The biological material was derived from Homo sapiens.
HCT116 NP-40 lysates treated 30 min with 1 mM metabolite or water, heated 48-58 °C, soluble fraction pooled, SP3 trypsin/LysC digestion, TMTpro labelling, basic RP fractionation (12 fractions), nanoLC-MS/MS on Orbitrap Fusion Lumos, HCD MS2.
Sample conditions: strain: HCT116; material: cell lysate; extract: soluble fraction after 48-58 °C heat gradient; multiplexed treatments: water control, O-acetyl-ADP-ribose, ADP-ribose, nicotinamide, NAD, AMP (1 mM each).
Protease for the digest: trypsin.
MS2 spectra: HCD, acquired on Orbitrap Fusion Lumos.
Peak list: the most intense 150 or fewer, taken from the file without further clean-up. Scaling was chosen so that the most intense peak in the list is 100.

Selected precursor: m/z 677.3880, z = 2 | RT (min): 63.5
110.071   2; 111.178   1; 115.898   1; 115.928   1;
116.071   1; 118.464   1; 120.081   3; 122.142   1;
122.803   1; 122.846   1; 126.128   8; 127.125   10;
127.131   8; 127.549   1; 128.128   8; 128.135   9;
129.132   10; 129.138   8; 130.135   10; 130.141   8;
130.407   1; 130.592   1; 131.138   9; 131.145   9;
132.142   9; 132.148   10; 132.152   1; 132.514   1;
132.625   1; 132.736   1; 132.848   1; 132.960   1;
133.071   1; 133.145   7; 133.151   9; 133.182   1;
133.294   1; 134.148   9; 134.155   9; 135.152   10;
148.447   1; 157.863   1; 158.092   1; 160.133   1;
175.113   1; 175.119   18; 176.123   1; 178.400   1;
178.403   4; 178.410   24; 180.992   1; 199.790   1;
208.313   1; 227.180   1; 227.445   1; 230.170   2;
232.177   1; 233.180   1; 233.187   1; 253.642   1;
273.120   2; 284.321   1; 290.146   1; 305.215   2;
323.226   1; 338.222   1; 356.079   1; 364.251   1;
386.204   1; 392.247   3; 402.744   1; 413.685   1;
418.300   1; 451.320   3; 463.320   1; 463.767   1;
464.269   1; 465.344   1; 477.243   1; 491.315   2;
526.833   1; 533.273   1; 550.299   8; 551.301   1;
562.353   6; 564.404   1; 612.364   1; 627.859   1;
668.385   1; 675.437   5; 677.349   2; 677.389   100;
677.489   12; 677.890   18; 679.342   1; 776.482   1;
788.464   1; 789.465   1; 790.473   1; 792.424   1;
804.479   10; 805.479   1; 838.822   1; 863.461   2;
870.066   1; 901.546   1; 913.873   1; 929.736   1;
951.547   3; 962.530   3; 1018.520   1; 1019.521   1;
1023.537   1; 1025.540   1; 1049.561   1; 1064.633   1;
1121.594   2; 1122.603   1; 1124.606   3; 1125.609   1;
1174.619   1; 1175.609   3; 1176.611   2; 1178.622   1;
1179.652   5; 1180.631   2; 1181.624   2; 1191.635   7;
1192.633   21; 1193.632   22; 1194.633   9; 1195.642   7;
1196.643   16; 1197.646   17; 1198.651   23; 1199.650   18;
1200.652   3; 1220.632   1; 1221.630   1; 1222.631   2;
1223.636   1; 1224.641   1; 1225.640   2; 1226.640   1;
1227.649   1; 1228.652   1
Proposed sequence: [TMTpro]-SVALEFLDR
Conf.: confident
Other contenders: none in contention
Molecular formula: C55[13C]7H101N13[15N]2O18 | Calculated monoisotopic mass: 1352.7625 Da | Intensity explained: 59% | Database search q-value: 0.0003 | Measured neutral mass: 1352.761 Da | Peptide ends: one end was not made by the enzyme | Order not fixed by the main ion series: none
Labelled peaks:
mz,ion
120.081,imm. F
126.128,tag reporter
127.125,tag reporter
127.131,tag reporter
128.128,tag reporter
128.135,tag reporter
129.132,tag reporter
129.138,tag reporter
130.135,tag reporter
130.141,tag reporter
131.138,tag reporter
131.145,tag reporter
132.142,tag reporter
132.148,tag reporter
132.152,tag reporter
133.145,tag reporter
133.151,tag reporter
134.148,tag reporter
134.155,tag reporter
135.152,tag reporter
158.092,y1-17
175.119,y1
176.123,y1 iso1
273.120,y2-17
290.146,y2
305.215,cleaved tag
364.251,a1
386.204,y3-17
392.247,b1
463.320,a2
491.315,b2
533.273,y4-17
550.299,y4
551.301,y4 iso1
562.353,b3
668.385,precursor-18^2
675.437,b4
677.389,precursor^2
677.890,precursor^2 iso1
679.342,y5
776.482,a5
792.424,y6
804.479,b5
805.479,b5 iso1
863.461,y7
951.547,b6
962.530,y8
1064.633,b7
1179.652,b8